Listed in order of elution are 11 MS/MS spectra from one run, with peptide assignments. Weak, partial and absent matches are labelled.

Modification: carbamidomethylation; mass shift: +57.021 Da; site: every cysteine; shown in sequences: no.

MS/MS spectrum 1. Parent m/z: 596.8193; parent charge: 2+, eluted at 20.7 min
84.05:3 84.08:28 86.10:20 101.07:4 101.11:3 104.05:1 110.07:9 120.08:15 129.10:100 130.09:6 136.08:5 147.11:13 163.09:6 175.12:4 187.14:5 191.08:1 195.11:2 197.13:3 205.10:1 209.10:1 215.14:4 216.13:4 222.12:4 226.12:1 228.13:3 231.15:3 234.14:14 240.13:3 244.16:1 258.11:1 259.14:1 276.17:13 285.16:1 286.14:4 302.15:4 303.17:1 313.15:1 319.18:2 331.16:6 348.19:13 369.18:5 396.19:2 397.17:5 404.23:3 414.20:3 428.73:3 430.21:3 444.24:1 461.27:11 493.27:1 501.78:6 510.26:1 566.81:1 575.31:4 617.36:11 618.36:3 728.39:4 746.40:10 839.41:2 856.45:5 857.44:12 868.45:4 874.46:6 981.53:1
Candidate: (+43.01)-FKQEGVLNSK
Conf.: secure, 99%
Runners-up: none in contention
Elemental formula: C52H85N15O17
Calculated mass: 1191.6248 Da
Matched intensity: 76%
Organism: Homo sapiens
Observed mass: 1191.624 Da
Peak identities: imm(E-H2O) at 84.05; imm(K-NH3) at 84.08; imm(L/I) at 86.10; imm(Q) at 101.07; imm(K) at 101.11; imm(F) at 120.08; y1-H2O at 129.10; y1-NH3 at 130.09; y1 at 147.11; a1 at 163.09; b1 at 191.08; y2-H2O at 216.13; internal LN at 228.13; y2 at 234.14; internal QE at 258.11; internal EGV at 286.14; b2-NH3 at 302.15; b2 at 319.18; y3-NH3 at 331.16; y3 at 348.19; internal QEGV at 414.20; y8-H2O^2 at 428.73; b3-NH3 at 430.21; y4-NH3 at 444.24; y4 at 461.27; y9-NH3^2 at 493.27; y9^2 at 501.78; y6 at 617.36; y7 at 746.40; y8-H2O at 856.45; y8-NH3 at 857.44; y8 at 874.46

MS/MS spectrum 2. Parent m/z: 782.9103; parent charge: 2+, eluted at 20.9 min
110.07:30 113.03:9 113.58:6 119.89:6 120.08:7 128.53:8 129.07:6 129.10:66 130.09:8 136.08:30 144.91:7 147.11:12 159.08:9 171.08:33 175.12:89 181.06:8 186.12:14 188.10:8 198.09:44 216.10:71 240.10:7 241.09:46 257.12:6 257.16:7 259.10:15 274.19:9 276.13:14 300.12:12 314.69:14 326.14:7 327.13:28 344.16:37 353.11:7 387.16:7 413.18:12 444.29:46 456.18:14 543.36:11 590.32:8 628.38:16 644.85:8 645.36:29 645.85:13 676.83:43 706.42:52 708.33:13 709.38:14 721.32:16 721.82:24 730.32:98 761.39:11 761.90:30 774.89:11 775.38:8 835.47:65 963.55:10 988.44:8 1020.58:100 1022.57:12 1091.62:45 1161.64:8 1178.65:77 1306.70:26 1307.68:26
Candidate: (+43.01)-SQQSAGKEYVGIVR
Conf.: secure, 99%
Runners-up: none in contention
Elemental formula: C66H109N21O23
Calculated mass: 1563.8005 Da
Matched intensity: 57%
Organism: Homo sapiens
Observed mass: 1563.806 Da
Peak identities: internal AG at 129.07; imm(Y) at 136.08; internal SA at 159.08; y1 at 175.12; internal GK at 186.12; internal QS-CO at 188.10; internal QS-H2O at 198.09; internal QS at 216.10; b2-H2O at 241.09; internal QQ at 257.12; y2-NH3 at 257.16; b2 at 259.10; y2 at 274.19; internal QQS-H2O at 326.14; internal QQS at 344.16; b3 at 387.16; y4 at 444.29; b4-H2O at 456.18; y5 at 543.36; y12-H2O^2 at 644.85; y6 at 706.42; y13-NH3^2 at 709.38; y7 at 835.47; y8 at 963.55; y9 at 1020.58; y10 at 1091.62; y11 at 1178.65; y12 at 1306.70

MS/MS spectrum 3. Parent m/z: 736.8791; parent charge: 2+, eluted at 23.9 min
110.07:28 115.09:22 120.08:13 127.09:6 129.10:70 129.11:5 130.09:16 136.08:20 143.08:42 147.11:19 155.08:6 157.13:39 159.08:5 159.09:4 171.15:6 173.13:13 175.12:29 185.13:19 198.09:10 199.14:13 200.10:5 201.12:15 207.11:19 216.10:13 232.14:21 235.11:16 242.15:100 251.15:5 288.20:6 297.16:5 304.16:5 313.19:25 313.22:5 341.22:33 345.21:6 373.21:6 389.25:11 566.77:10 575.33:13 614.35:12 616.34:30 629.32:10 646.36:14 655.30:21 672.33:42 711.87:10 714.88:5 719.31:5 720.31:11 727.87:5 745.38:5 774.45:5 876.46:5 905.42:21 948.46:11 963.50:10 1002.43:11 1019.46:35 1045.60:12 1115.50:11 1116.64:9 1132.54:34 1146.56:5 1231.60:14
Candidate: (+43.01)-VVVLNCEPSKER
Conf.: secure, 99%
Runners-up: none in contention
Elemental formula: C61H105N19O21S
Calculated mass: 1471.7453 Da
Matched intensity: 38%
Organism: Homo sapiens
Observed mass: 1471.744 Da
Peak identities: a1 at 115.09; b1 at 143.08; y1 at 175.12; b2 at 242.15; y2 at 304.16; internal PSK at 313.19; a3 at 313.22; b3 at 341.22; y9^2 at 566.77; y5 at 616.34; y6 at 745.38; y7 at 905.42; y8-NH3 at 1002.43; y8 at 1019.46; y9 at 1132.54

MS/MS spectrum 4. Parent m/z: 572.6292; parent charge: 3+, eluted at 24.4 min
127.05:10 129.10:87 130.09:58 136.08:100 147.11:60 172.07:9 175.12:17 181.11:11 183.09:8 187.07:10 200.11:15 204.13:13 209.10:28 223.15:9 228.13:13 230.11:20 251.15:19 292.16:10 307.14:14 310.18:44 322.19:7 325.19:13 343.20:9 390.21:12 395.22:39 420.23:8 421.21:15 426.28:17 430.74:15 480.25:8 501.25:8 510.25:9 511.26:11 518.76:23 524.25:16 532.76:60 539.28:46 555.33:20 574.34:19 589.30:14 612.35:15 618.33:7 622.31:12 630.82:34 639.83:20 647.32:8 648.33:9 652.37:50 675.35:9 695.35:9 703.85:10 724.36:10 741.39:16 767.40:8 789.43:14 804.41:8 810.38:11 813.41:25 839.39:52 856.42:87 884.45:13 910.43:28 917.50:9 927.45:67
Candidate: (+43.01)-RLLEGEDAHLTQYK
Conf.: secure, 99%
Runners-up: none in contention
Elemental formula: C74H118N22O25
Calculated mass: 1714.8638 Da
Matched intensity: 81%
Organism: Homo sapiens
Observed mass: 1714.866 Da
Peak identities: y1-H2O at 129.10; y1-NH3 at 130.09; imm(Y) at 136.08; y1 at 147.11; internal AH-CO at 181.11; internal EG at 187.07; b1 at 200.11; internal AH at 209.10; internal HL-CO at 223.15; internal TQ at 230.11; internal HL at 251.15; y2-H2O at 292.16; y2 at 310.18; internal AHL at 322.19; internal LTQ-H2O at 325.19; internal LTQ at 343.20; y6^2 at 395.22; y3-H2O at 420.23; y3-NH3 at 421.21; b3 at 426.28; y7^2 at 430.74; internal HLTQ at 480.25; b9-NH3^2 at 524.25; b9^2 at 532.76; y4 at 539.28; b4 at 555.33; b10^2 at 589.30; b5 at 612.35; b11-H2O^2 at 630.82; b11^2 at 639.83; y5 at 652.37; b12-NH3^2 at 695.35; b12^2 at 703.85; b6-NH3 at 724.36; b6 at 741.39; y6 at 789.43; b7-NH3 at 839.39; b7 at 856.42; b8-NH3 at 910.43; b8 at 927.45

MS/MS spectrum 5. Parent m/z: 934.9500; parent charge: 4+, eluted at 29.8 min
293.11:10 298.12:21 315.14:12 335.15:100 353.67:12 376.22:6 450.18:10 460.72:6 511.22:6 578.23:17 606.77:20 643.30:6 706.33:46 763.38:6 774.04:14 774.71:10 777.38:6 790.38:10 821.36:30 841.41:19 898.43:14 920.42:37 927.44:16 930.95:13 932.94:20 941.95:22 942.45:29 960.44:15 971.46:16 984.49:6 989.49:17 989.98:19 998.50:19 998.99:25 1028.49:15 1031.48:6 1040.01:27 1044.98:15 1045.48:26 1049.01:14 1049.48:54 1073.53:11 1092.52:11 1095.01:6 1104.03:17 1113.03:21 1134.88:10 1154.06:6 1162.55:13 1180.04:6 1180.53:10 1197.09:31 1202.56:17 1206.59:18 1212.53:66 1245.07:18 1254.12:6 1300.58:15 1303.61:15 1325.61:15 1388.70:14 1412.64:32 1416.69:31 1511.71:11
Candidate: ATTEDRNTALETLHQNSITQ(+0.98)VSIYEVDKQDCR
Conf.: probable, 95%
Runners-up: none in contention
Elemental formula: C154H250N46O60S
Calculated mass: 3735.7646 Da
Matched intensity: 72%
Organism: Homo sapiens
Observed mass: 3735.771 Da
Peak identities: internal YE at 293.11; y2 at 335.15; y5^2 at 353.67; y3 at 450.18; y7^2 at 460.72; y4 at 578.23; y9^2 at 606.77; b12-H2O^2 at 643.30; y5 at 706.33; b14^2 at 777.38; y6 at 821.36; b15^2 at 841.41; b16^2 at 898.43; y7 at 920.42; b17-H2O^2 at 932.94; b17^2 at 941.95; b17^2 iso1 at 942.45; b9 at 960.44; y16^2 at 971.46; b18-H2O^2 at 989.49; b18-NH3^2 at 989.98; b18^2 at 998.50; y17^2 at 1028.49; b19-H2O^2 at 1040.01; b19^2 at 1049.01; y8 at 1049.48; b10 at 1073.53; y18^2 at 1092.52; b30^3 at 1134.88; b21-H2O^2 at 1154.06; b11 at 1202.56; b22^2 at 1206.59; y9 at 1212.53; b23-H2O^2 at 1254.12; b12 at 1303.61; y10 at 1325.61; a13 at 1388.70; y11 at 1412.64; b13 at 1416.69; y12 at 1511.71

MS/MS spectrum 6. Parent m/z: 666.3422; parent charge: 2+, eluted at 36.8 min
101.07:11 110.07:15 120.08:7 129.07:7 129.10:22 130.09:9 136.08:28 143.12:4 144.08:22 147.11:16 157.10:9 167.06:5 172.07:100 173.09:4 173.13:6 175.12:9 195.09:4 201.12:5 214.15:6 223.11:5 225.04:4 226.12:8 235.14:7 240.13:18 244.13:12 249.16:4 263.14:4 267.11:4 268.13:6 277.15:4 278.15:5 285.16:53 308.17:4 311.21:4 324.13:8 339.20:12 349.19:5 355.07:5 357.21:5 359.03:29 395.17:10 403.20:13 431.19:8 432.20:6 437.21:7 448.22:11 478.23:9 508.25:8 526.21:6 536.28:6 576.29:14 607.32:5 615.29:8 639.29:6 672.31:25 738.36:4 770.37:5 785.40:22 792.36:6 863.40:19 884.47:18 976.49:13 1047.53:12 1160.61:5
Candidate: (+43.01)-QLYVLGHEAMK
Conf.: secure, 99%
Runners-up: none in contention
Elemental formula: C59H94N16O17S
Calculated mass: 1330.6704 Da
Matched intensity: 63%
Organism: Homo sapiens
Observed mass: 1330.670 Da
Peak identities: imm(Q) at 101.07; imm(H) at 110.07; y1-H2O at 129.10; y1-NH3 at 130.09; imm(Y) at 136.08; a1 at 144.08; y1 at 147.11; b1 at 172.07; internal GH at 195.09; internal YV-CO at 235.14; internal LY-CO at 249.16; internal YV at 263.14; internal HE at 267.11; b2-NH3 at 268.13; internal LY at 277.15; y2 at 278.15; b2 at 285.16; internal LGH at 308.17; internal GHE at 324.13; y3 at 349.19; internal GHEA at 395.17; b3-NH3 at 431.19; internal LGHE at 437.21; b3 at 448.22; y4 at 478.23; y5 at 615.29; y6 at 672.31; y7 at 785.40; y8 at 884.47; y9 at 1047.53; y10 at 1160.61

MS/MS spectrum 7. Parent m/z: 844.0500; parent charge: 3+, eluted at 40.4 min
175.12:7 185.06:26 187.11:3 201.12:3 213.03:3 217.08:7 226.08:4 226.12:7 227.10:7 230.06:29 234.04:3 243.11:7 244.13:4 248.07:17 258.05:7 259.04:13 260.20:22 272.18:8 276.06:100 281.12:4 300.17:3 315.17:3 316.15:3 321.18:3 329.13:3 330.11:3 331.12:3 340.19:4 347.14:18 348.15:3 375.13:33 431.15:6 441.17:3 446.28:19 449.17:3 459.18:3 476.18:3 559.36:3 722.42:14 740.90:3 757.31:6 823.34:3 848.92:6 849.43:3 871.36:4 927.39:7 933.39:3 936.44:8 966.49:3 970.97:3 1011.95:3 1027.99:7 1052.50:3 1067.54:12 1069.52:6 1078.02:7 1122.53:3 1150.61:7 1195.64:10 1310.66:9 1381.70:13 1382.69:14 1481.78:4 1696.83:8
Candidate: CDVTDN(+0.98)QSEVADKTEDYLWLK
Conf.: uncertain, 40%
Runners-up: CDVTDNQ(+0.98)SEVADKTEDYLWLK (outside chance, 35%); CDVTDNQSEVADKTEDYLWLK as its M+1 isotope (outside chance, 20%)
Organism: Homo sapiens
Observed mass: 2529.128 Da
Peak identities (top candidate): internal VT at 201.12; internal TD at 217.08; internal DK at 244.13; a2 at 248.07; b2-H2O at 258.05; y2 at 260.20; internal LW-CO at 272.18; b2 at 276.06; internal LW at 300.17; internal ADK at 315.17; internal DVT at 316.15; internal N(+0.98)QS at 331.12; a3 at 347.14; b3 at 375.13; y3 at 446.28; b4 at 476.18; y4 at 559.36; y5 at 722.42; y12^2 at 740.90; y14^2 at 848.92; y7 at 966.49; y17^2 at 1027.99; y8 at 1067.54; y9 at 1195.64; y10 at 1310.66; y11 at 1381.70; y11 iso1 at 1382.69; y14 at 1696.83

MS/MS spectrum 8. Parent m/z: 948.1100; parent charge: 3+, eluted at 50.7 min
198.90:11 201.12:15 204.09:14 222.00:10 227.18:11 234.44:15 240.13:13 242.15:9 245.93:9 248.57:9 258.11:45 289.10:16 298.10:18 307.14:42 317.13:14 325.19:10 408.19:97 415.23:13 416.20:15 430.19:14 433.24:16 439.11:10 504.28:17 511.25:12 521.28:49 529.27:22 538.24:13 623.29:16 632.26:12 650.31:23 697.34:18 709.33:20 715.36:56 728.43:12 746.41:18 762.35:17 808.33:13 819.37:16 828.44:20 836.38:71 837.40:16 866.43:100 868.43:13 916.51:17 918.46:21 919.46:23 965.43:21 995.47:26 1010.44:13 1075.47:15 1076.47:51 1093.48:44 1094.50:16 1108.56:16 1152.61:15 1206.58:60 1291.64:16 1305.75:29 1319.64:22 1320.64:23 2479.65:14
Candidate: DGEKVSVLCQEN(+0.98)YLIQEGEEITCK
Conf.: probable, 85%
Runners-up: DGEKVSVLCQ(+0.98)ENYLIQEGEEITCK (outside chance, 10%)
Too few site-determining ions to place the modification firmly.
Elemental formula: C119H192N30O46S2
Calculated mass: 2841.3048 Da
Matched intensity: 64%
Organism: Homo sapiens
Observed mass: 2841.308 Da
Peak identities (top candidate): internal LI at 227.18; internal IQ at 242.15; internal QE at 258.11; internal CQ at 289.10; y2 at 307.14; y3 at 408.19; b4 at 430.19; b5-H2O at 511.25; y4 at 521.28; b5 at 529.27; y9-H2O^2 at 538.24; b11^2 at 623.29; y5 at 650.31; b7-H2O at 697.34; b7 at 715.36; y7-NH3 at 819.37; b8 at 828.44; y7 at 836.38; b15-H2O^2 at 866.43; y8 at 965.43; b17-NH3^2 at 995.47; y9-H2O at 1075.47; y9-NH3 at 1076.47; y9 at 1093.48; y10 at 1206.58; y11 at 1319.64; y11 iso1 at 1320.64

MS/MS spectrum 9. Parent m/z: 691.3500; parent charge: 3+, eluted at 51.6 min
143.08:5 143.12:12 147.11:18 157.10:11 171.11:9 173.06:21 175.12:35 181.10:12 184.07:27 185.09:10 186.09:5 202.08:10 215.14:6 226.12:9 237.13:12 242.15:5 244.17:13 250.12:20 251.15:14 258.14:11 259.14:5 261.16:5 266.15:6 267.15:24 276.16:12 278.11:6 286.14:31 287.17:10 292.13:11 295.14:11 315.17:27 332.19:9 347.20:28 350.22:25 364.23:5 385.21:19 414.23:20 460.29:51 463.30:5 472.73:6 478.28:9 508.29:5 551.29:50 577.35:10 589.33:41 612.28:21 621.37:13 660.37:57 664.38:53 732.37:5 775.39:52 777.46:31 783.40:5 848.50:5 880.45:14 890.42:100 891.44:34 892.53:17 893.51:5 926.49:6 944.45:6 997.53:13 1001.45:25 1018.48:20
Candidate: (+43.01)-SAIVHLINYQDDAELATR
Conf.: secure, 99%
Runners-up: none in contention
Elemental formula: C89H142N26O31
Calculated mass: 2071.0334 Da
Matched intensity: 68%
Organism: Homo sapiens
Observed mass: 2071.028 Da
Peak identities: y1 at 175.12; b2-H2O at 184.07; b2 at 202.08; internal VH at 237.13; internal NY-CO at 250.12; internal HL at 251.15; y2-NH3 at 259.14; b5-H2O^2 at 267.15; y2 at 276.16; internal NY at 278.11; a3 at 287.17; internal YQ at 292.13; b3 at 315.17; y3 at 347.20; internal IVH at 350.22; internal HLI at 364.23; internal AELA at 385.21; b4 at 414.23; y4 at 460.29; internal IVHL at 463.30; internal HLIN at 478.28; b5 at 551.29; y5 at 589.33; y6 at 660.37; b6 at 664.38; y7 at 775.39; b7 at 777.46; y8 at 890.42; y9-NH3 at 1001.45; y9 at 1018.48

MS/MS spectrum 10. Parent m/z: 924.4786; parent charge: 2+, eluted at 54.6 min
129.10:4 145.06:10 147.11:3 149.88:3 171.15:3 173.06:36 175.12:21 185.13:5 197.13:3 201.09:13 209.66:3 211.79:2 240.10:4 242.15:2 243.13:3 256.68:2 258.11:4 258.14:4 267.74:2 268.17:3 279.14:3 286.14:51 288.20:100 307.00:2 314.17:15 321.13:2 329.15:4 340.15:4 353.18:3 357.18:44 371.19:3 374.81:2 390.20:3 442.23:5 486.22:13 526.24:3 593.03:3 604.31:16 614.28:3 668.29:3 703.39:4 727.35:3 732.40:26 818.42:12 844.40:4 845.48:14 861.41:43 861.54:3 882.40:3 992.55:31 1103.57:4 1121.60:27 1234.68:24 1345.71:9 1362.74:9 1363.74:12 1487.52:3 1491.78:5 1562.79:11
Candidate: (+43.01)-ELAEQLEFIKNSDIR
Conf.: secure, 99%
Runners-up: none in contention
Elemental formula: C80H130N22O28
Calculated mass: 1846.9425 Da
Matched intensity: 80%
Organism: Homo sapiens
Observed mass: 1846.943 Da
Peak identities: a1 at 145.06; b1 at 173.06; y1 at 175.12; internal LA at 185.13; internal AE at 201.09; internal EQ-H2O at 240.10; internal QL at 242.15; internal LE at 243.13; internal EQ at 258.11; a2 at 258.14; b2 at 286.14; y2 at 288.20; internal LAE at 314.17; internal AEQ at 329.15; internal EQL-H2O at 353.18; b3 at 357.18; internal EQL at 371.19; internal LEF at 390.20; internal LAEQ at 442.23; b4 at 486.22; y5 at 604.31; b5 at 614.28; y6 at 732.40; y7 at 845.48; y8 at 992.55; y9-H2O at 1103.57; y9 at 1121.60; y10 at 1234.68; y11-NH3 at 1345.71; y11 at 1362.74; y11 iso1 at 1363.74; y12 at 1491.78

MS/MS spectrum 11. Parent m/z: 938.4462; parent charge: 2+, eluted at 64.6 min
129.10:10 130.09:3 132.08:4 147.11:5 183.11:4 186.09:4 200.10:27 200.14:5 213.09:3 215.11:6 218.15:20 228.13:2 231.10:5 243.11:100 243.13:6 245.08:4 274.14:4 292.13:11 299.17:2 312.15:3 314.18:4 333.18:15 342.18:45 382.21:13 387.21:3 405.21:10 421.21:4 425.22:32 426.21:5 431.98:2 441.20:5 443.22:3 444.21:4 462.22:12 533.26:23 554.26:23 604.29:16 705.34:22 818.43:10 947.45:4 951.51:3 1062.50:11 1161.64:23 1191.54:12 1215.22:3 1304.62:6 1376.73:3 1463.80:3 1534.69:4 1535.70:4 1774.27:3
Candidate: (+43.01)-AQVTELEDELTAAEDAK
Conf.: secure, 99%
Runners-up: none in contention
Elemental formula: C77H126N20O34
Calculated mass: 1874.8745 Da
Matched intensity: 73%
Organism: Homo sapiens
Observed mass: 1874.878 Da
Peak identities: y1-H2O at 129.10; y1-NH3 at 130.09; y1 at 147.11; y2-H2O at 200.14; internal TE-H2O at 213.09; a2 at 215.11; y2 at 218.15; internal QV at 228.13; internal TE at 231.10; b2 at 243.11; internal EL at 243.13; internal ED at 245.08; a3 at 314.18; y3 at 333.18; b3 at 342.18; b4-H2O at 425.22; b4 at 443.22; y4-H2O at 444.21; y4 at 462.22; y5 at 533.26; b5-H2O at 554.26; y6 at 604.29; y7 at 705.34; y8 at 818.43; y10 at 1062.50; y11 at 1191.54; y12 at 1304.62

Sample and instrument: Biological source: Homo sapiens. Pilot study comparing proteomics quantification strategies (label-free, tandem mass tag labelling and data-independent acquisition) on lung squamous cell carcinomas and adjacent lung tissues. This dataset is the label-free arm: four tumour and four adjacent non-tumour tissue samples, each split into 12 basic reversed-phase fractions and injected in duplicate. Recorded for this sample: material: lung tissue; clinical group: lung squamous cell carcinoma tumor; method: label-free LC-MS/MS, Q Exactive, basic reversed-phase fractionation; fraction: bRPLC fraction 08. The digesting enzyme was trypsin. Fragmentation type: HCD.